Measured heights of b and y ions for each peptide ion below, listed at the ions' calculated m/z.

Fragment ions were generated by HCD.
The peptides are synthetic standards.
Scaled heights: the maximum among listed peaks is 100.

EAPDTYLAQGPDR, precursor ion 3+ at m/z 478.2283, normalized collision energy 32
175.119 (36) [y1]
194.103 (12) [y3++]
201.087 (7) [b2]
222.614 (7) [y4++]
286.643 (3) [y5++]
290.146 (9) [y2]
322.162 (3) [y6++]
378.704 (1) [y7++]
387.199 (26) [y3]
444.220 (100) [y4]
572.279 (70) [y5]
643.316 (66) [y6]
677.278 (3) [b6]
756.400 (12) [y7]
790.362 (2) [b7]
919.463 (2) [y8]

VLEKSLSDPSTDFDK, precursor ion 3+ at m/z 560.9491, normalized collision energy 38
147.113 (41) [y1]
213.160 (39) [b2]
262.140 (49) [y2]
313.145 (3) [y5++]
342.202 (7) [b3]
405.187 (39) [y7++]
409.208 (62) [y3]
470.297 (7) [b4]
524.235 (27) [y4]
557.329 (15) [b5]
625.283 (45) [y5]
670.322 (6) [y12++]
670.413 (5) [b6]
712.315 (78) [y6]
757.445 (3) [b7]
809.368 (100) [y7]
872.472 (14) [b8]
924.395 (7) [y8]
1011.427 (13) [y9]
1124.511 (5) [y10]
1211.543 (13) [y11]

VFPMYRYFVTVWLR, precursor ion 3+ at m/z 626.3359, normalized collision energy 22
175.119 (1) [y1]
247.144 (16) [b2]
337.703 (1) [y5++]
474.282 (3) [y3]
479.236 (2) [b7++]
573.351 (1) [y4]
602.305 (1) [b9++]
674.398 (4) [y5]
701.885 (3) [y10++]
767.405 (3) [y11++]
773.467 (1) [y6]
794.402 (1) [b6]
815.932 (100) [y12++]
889.466 (1) [y13++]
957.465 (1) [b7]
1083.599 (1) [y8]

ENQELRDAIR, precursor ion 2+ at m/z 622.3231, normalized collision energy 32
175.119 (94) [y1]
244.093 (8) [b2]
288.203 (7) [y2]
315.688 (1) [y5++]
359.240 (100) [y3]
372.151 (7) [b3]
372.230 (38) [y6++]
436.751 (4) [y7++]
443.207 (2) [b7++]
474.267 (25) [y4]
478.725 (2) [b8++]
500.780 (9) [y8++]
501.194 (5) [b4]
535.267 (1) [b9++]
557.802 (78) [y9++]
630.368 (1) [y5]
743.452 (3) [y6]
770.379 (7) [b6]
872.495 (1) [y7]
885.406 (65) [b7]
956.443 (17) [b8]
1069.527 (35) [b9]

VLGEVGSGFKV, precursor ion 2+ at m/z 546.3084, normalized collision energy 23
118.086 (2) [y1]
213.160 (40) [b2]
246.181 (4) [y2]
270.181 (4) [b3]
347.200 (1) [y7++]
393.250 (1) [y3]
399.224 (10) [b4]
440.232 (1) [y9++]
450.271 (2) [y4]
487.769 (4) [b10++]
496.774 (10) [y10++]
498.292 (5) [b5]
537.303 (6) [y5]
555.314 (1) [b6]
594.325 (18) [y6]
642.346 (1) [b7]
693.393 (14) [y7]
699.367 (1) [b8]
822.436 (4) [y8]
846.436 (4) [b9]
879.457 (100) [y9]
974.531 (3) [b10]
992.541 (12) [y10]

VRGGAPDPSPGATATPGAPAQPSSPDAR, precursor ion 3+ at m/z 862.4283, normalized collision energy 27
175.119 (1) [y1]
246.156 (21) [y2]
256.177 (2) [b2]
327.172 (8) [b7++]
365.180 (8) [y7++]
370.220 (1) [b4]
419.214 (1) [b9++]
429.209 (2) [y8++]
441.257 (9) [b5]
458.236 (10) [y4]
496.251 (5) [b11++]
513.254 (41) [y10++]
531.770 (9) [b12++]
545.268 (4) [y5]
548.773 (4) [y11++]
582.294 (16) [b13++]
617.812 (20) [b14++]
625.810 (95) [y13++]
632.300 (3) [y6]
653.337 (55) [b7]
668.336 (44) [b15++]
676.334 (18) [y14++]
716.863 (3) [b16++]
729.353 (77) [y7]
745.373 (5) [b17++]
750.389 (2) [b8]
762.376 (1) [y16++]
780.892 (20) [b18++]
829.418 (2) [b19++]
837.421 (42) [b9]
857.411 (11) [y8]
864.937 (2) [b20++]
874.932 (9) [y19++]
928.448 (5) [y9]
928.966 (5) [b21++]
966.974 (3) [y21++]
991.496 (3) [b11]
1025.501 (82) [y10]
1062.533 (13) [b12]
1064.525 (2) [b24++]
1096.538 (4) [y11]
1153.560 (12) [y12]
1163.580 (4) [b13]
1234.617 (13) [b14]
1250.612 (100) [y13]
1335.665 (43) [b15]
1351.660 (12) [y14]
1422.697 (4) [y15]
1489.739 (1) [b17]
1523.745 (2) [y16]
1560.776 (15) [b18]
1856.925 (1) [b21]

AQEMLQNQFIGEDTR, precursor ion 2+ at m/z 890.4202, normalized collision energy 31
175.119 (8) [y1]
200.103 (62) [b2]
276.167 (92) [y2]
329.146 (79) [b3]
391.194 (20) [y3]
460.186 (23) [b4]
520.236 (8) [y4]
573.270 (15) [b5]
577.258 (100) [y5]
604.289 (1) [y10++]
690.342 (44) [y6]
701.329 (6) [b6]
815.372 (4) [b7]
837.410 (57) [y7]
943.430 (5) [b8]
965.469 (31) [y8]
1079.512 (74) [y9]
1090.499 (5) [b9]
1203.583 (1) [b10]
1207.570 (67) [y10]
1320.654 (41) [y11]
1451.695 (17) [y12]
1580.737 (10) [y13]

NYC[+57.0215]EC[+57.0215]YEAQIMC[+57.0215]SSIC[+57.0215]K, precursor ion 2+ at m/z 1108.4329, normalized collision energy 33
278.114 (43) [b2]
307.143 (91) [y2]
420.228 (15) [y3]
438.144 (62) [b3]
507.260 (26) [y4]
567.187 (19) [b4]
594.292 (43) [y5]
754.322 (78) [y6]
885.363 (100) [y7]
998.447 (55) [y8]
1126.505 (48) [y9]
1197.542 (68) [y10]
1326.585 (34) [y11]
1489.648 (24) [y12]
1649.679 (7) [y13]

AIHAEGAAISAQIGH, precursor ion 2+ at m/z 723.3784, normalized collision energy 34
156.077 (99) [y1]
185.128 (3) [b2]
213.098 (96) [y2]
322.187 (100) [b3]
326.182 (34) [y3]
361.185 (1) [b8++]
393.224 (30) [b4]
417.727 (2) [b9++]
454.241 (9) [y4]
461.243 (3) [b10++]
522.267 (19) [b5]
525.278 (11) [y5]
579.289 (11) [b6]
612.310 (20) [y6]
617.333 (2) [b13++]
631.318 (25) [y13++]
650.326 (33) [b7]
687.860 (1) [y14++]
721.363 (37) [b8]
725.394 (8) [y7]
796.431 (7) [y8]
834.447 (15) [b9]
867.468 (2) [y9]
921.479 (7) [b10]
924.490 (13) [y10]
992.516 (4) [b11]
1053.532 (13) [y11]
1120.575 (8) [b12]
1124.569 (16) [y12]
1233.659 (2) [b13]
1261.628 (3) [y13]
1290.680 (2) [b14]

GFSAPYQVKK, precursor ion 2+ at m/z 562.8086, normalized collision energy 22
147.113 (10) [y1]
205.097 (34) [b2]
275.208 (10) [y2]
292.129 (30) [b3]
363.166 (14) [b4]
374.276 (3) [y3]
381.729 (17) [y6++]
417.248 (17) [y7++]
460.219 (1) [b5]
460.764 (77) [y8++]
502.335 (2) [y4]
534.298 (7) [y9++]
623.282 (1) [b6]
665.398 (3) [y5]
751.341 (1) [b7]
762.451 (100) [y6]
833.488 (18) [y7]
850.409 (4) [b8]
920.520 (41) [y8]
978.504 (3) [b9]

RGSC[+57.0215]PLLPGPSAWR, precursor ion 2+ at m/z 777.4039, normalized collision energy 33
175.119 (66) [y1]
214.130 (2) [b2]
301.162 (4) [b3]
361.198 (7) [y2]
392.710 (2) [b7++]
432.235 (5) [y3]
461.193 (16) [b4]
469.747 (2) [b9++]
558.245 (2) [b5]
616.320 (5) [y5]
627.327 (2) [y11++]
671.329 (19) [b6]
673.342 (5) [y6]
690.348 (2) [b13++]
770.394 (73) [y7]
784.413 (100) [b7]
881.466 (3) [b8]
883.478 (12) [y8]
938.488 (17) [b9]
996.562 (3) [y9]
1093.615 (30) [y10]
1122.572 (7) [b11]
1193.609 (18) [b12]
1253.646 (4) [y11]
1340.678 (6) [y12]
1379.689 (17) [b13]
1397.699 (23) [y13]

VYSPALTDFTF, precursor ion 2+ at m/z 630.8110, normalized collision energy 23
166.086 (100) [y1]
263.139 (30) [b2]
267.134 (70) [y2]
350.171 (24) [b3]
414.202 (14) [y3]
518.261 (12) [b5]
529.229 (15) [y4]
630.277 (61) [y5]
732.393 (21) [b7]
743.361 (9) [y6]
814.398 (3) [y7]
847.420 (20) [b8]
911.451 (23) [y8]
994.488 (35) [b9]
998.483 (12) [y9]
1095.536 (30) [b10]

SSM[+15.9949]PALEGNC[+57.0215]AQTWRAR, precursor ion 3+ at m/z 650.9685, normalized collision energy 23
175.071 (1) [b2]
175.119 (1) [y1]
322.107 (6) [b3]
419.159 (1) [b4]
490.197 (1) [b5]
581.780 (1) [y9++]
603.281 (1) [b6]
610.291 (6) [y10++]
674.812 (8) [y11++]
731.354 (7) [y12++]
766.873 (5) [y13++]
815.399 (100) [y14++]
888.917 (3) [y15++]